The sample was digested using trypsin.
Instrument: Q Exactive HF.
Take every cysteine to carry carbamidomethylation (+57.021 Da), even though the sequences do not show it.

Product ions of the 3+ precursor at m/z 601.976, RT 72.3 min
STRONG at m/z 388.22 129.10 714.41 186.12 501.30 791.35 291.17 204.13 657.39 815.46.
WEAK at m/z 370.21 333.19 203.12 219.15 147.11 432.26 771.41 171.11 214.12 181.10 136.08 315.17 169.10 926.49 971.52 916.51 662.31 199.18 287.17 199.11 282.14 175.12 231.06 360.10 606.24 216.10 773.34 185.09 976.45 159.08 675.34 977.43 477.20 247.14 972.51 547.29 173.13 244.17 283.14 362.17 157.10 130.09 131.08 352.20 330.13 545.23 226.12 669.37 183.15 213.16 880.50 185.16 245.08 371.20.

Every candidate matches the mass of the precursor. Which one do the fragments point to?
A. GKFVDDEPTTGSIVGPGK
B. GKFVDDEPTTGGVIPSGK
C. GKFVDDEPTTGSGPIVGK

B, GKFVDDEPTTGGVIPSGK. Matched b and y fragment ions: 12 for A, 15 for B and 12 for C.

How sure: firm, 99%
Ion assignments:
129.10	y_1-H2O
130.09	y_1-NH3
131.08	internal TG-CO
147.11	y_1
157.10	internal GV
159.08	internal TG
169.10	b_2-NH3
171.11	internal PT-CO
181.10	internal PT-H2O
185.09	internal PS
185.16	internal VI-CO
186.12	b_2
199.11	internal PT
204.13	y_2
213.16	internal VI
214.12	internal GGV
216.10	internal TGG
219.15	internal FV-CO
231.06	internal DD
245.08	internal DE
247.14	internal FV
291.17	y_3
330.13	internal VDD
333.19	b_3
360.10	internal DDE
362.17	internal FVD
370.21	y_4-H2O
388.22	y_4
432.26	b_4
477.20	internal FVDD
501.30	y_5
547.29	b_5
657.39	y_7
662.31	b_6
714.41	y_8
773.34	b_7-H2O
791.35	b_7
815.46	y_9
916.51	y_10